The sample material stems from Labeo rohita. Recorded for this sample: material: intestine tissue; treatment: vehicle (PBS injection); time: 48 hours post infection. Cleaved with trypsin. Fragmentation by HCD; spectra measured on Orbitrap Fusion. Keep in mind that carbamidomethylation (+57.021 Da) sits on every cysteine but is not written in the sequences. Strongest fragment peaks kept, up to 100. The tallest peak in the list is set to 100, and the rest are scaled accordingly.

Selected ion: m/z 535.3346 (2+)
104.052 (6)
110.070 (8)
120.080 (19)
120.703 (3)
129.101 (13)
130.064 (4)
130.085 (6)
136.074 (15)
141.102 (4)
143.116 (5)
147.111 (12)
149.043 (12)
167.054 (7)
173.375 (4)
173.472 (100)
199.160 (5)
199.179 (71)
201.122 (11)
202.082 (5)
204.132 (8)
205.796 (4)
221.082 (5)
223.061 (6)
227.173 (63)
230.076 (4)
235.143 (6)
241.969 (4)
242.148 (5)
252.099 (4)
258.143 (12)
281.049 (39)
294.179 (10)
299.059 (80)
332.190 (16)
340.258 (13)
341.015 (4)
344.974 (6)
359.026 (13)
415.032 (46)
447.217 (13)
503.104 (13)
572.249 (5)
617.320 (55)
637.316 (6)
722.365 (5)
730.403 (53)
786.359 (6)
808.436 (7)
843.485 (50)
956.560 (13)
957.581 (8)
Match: ILILGLDGAGK [0.95]
Mods: none
Calculated mass: 1068.6543 Da
Precursor error: +0.3 ppm
Matched intensity: 45%
Cleavages seen: 8 of 10
Observed mass: 1068.655 Da
Peaks accounted for:
m/z 129.101: y(1)-H2O
m/z 130.085: y(1)-NH3
m/z 147.111: y(1)
m/z 199.179: a(2)
m/z 204.132: y(2)
m/z 227.173: b(2)
m/z 258.143: y(3)-NH3
m/z 332.190: y(4)
m/z 340.258: b(3)
m/z 447.217: y(5)
m/z 617.320: y(7)
m/z 730.403: y(8)
m/z 843.485: y(9)
m/z 956.560: y(10)